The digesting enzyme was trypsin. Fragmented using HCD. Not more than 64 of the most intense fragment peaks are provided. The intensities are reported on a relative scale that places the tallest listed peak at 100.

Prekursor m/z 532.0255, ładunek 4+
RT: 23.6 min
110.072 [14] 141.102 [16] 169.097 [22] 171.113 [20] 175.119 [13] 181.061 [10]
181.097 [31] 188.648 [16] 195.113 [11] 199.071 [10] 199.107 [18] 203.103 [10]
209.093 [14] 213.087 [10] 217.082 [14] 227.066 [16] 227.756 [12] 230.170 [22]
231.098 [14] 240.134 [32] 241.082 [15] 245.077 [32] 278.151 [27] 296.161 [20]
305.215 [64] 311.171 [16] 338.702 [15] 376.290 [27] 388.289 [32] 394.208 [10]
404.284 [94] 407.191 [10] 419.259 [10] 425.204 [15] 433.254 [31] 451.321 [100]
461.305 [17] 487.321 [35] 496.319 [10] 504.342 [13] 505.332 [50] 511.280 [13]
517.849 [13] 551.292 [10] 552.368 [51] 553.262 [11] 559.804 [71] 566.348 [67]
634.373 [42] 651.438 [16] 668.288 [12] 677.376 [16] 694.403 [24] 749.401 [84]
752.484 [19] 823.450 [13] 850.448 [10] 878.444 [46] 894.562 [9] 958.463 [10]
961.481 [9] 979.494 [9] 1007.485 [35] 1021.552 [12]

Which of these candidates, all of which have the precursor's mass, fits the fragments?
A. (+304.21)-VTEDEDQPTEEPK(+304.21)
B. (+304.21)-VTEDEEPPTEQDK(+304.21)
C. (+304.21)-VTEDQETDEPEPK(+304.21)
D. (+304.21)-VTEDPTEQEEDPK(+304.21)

B. Matched fragment ions of the b and y series: 6 for A, 13 for B, 5 for C and 5 for D.

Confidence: confident, 99%
Interpreted peaks:
m/z 451.32: y1 +K(+304.21)
m/z 566.35: y2 +D
m/z 694.40: y3 +Q
m/z 823.45: y4 +E
m/z 1021.55: y6 +PT
m/z 511.28: y6++
m/z 559.80: y7++ +P
m/z 404.28: b1 +(+304.21)-V
m/z 505.33: b2 +T
m/z 634.37: b3 +E
m/z 749.40: b4 +D
m/z 878.44: b5 +E
m/z 1007.49: b6 +E
m/z 677.38: y3-NH3
m/z 338.70: y3-H2O++
m/z 551.29: y7-NH3++
m/z 487.32: b2-H2O
m/z 376.29: a1
m/z 850.45: a5
m/z 979.49: a6
m/z 171.11: PT-CO internal
m/z 181.10: PT-H2O internal
m/z 195.11: PP internal
m/z 199.11: PT internal
m/z 203.10: TE-CO internal
m/z 213.09: TE-H2O internal
m/z 217.08: ED-CO internal
m/z 227.07: ED-H2O internal
m/z 231.10: TE internal
m/z 245.08: ED internal
m/z 278.15: PPT-H2O internal
m/z 296.16: PPT internal
m/z 425.20: EPPT internal
m/z 553.26: PPTEQ internal
m/z 668.29: PPTEQD internal
m/z 305.22: whole tag